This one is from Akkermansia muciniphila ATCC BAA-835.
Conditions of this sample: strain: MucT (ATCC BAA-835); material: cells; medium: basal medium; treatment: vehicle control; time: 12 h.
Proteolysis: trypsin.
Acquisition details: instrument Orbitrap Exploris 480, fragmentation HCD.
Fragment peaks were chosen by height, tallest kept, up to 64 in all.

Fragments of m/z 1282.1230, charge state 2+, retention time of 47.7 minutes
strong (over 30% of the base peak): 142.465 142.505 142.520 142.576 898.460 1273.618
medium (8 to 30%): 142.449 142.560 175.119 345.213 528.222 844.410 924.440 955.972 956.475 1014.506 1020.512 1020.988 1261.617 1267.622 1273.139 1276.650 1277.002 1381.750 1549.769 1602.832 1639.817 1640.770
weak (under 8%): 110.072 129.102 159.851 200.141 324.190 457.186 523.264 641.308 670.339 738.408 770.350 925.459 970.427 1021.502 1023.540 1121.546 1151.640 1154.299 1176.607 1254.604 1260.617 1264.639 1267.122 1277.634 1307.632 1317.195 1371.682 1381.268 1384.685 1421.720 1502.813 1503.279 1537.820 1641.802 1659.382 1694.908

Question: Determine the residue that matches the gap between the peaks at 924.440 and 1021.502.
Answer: For a gap of 97.062, the match is proline (P), with residue mass 97.053.

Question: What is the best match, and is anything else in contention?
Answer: (-17.03)-QVIAEEDRPSAGALEGLSSFFGSGR
How sure: 0.99

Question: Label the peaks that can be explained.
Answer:
898.460,y18(2+)
1273.618,prec-NH3(2+)
956.475,y19(2+) 13C
1273.139,prec-H2O(2+)
1014.506,y10
955.972,y19(2+)
1549.769,b15
924.440,b8
1020.988,b20(2+)
1020.512,y20(2+)
1639.817,y17
175.119,y1
844.410,y8
1021.502,b9
523.264,y5
324.190,b3
1307.632,b13
670.339,y6
1384.685,y14

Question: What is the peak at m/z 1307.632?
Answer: The peak at m/z 1307.632 comes from b13, that is, the first 13 residues (QVIAEEDRPSAGA), charge 1+.